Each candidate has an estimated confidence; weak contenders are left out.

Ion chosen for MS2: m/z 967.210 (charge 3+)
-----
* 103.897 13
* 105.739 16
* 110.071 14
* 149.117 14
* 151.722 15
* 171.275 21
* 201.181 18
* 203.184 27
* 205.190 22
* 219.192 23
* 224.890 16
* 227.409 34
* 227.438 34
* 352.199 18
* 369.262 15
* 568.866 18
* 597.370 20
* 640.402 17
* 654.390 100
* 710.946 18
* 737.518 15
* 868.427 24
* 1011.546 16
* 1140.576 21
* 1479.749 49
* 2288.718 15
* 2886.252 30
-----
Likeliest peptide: [+304.2054]-K[+304.2054]LASQGNLPLEEWQSLAGPPR [0.90]
Modifications: an iTRAQ 8-plex tag on the N-terminus and an iTRAQ 8-plex tag on K1
Elemental formula: C116[13C]14H211N35[15N]2O37
Calculated monoisotopic mass: 2898.6177 Da
Matched intensity: 45%
Order not fixed by the main ion series: L2-Q5, P9-E11, W13-R21
Marked peaks:
* 1011.546 = y9
* 1140.576 = y10
* 1479.749 = y13
* 737.518 = b1
* 369.262 = b1++
* 568.866 = b5++
* 597.370 = b6++
* 654.390 = b7++
* 710.946 = b8++
* 352.199 = y3-NH3

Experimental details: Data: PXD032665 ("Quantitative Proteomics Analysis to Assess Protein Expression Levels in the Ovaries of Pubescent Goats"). The sample comes from Capra hircus. The sample: strain: Anhui white goat; material: ovary; itraq mix: prepubertal and pubertal ovaries. Protease: trypsin. MS used: Q Exactive HF.